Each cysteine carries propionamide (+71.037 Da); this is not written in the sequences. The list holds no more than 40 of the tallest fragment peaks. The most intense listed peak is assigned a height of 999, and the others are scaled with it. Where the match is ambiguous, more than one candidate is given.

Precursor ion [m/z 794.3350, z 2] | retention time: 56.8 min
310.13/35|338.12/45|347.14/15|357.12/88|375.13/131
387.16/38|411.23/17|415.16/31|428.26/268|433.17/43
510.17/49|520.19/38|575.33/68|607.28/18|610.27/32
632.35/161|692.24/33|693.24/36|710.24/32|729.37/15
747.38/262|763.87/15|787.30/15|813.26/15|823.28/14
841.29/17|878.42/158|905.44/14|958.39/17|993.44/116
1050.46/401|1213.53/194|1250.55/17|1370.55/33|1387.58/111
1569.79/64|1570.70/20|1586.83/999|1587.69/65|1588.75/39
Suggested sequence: EACYGDMDGFPGVR (0.99)
Mods: only the fixed ones | Elemental formula: C67H98N18O23S2 | Theoretical neutral mass: 1586.6494 Da | Precursor mass error: +3.8 ppm | Explained intensity: 59% | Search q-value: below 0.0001 | From protein: Brevican core protein (BCAN, Q96GW7) | Taxon: Homo sapiens
Explained peaks: 1050.46 -> y10 | 428.26 -> y4 | 747.38 -> y7 | 1213.53 -> y11 | 632.35 -> y6 | 878.42 -> y8 | 375.13 -> b3 | 993.44 -> y9 | 1387.58 -> y12 | 357.12 -> b3-18 | 575.33 -> y5 | 510.17 -> int(CYGD) | 520.19 -> b4-18 | 1370.55 -> y12-17 | 692.24 -> b6-18 | 710.24 -> b6 | 841.29 -> b7 | 411.23 -> y4-17 | 729.37 -> y7-18 | 347.14 -> a3 | 823.28 -> b7-18

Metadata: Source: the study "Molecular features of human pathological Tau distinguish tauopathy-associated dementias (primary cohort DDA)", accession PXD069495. This one is from Homo sapiens. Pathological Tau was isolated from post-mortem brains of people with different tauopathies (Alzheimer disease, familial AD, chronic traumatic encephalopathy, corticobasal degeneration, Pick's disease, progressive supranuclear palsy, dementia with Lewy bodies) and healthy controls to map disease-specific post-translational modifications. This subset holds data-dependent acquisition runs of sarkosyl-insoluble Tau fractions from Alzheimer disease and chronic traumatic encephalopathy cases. Recorded for this sample: material: cerebral cortex; clinical group: Alzheimer disease; extract: sarkosyl-insoluble fraction. Protein digestion was performed with trypsin. Instrument for these spectra: timsTOF Pro.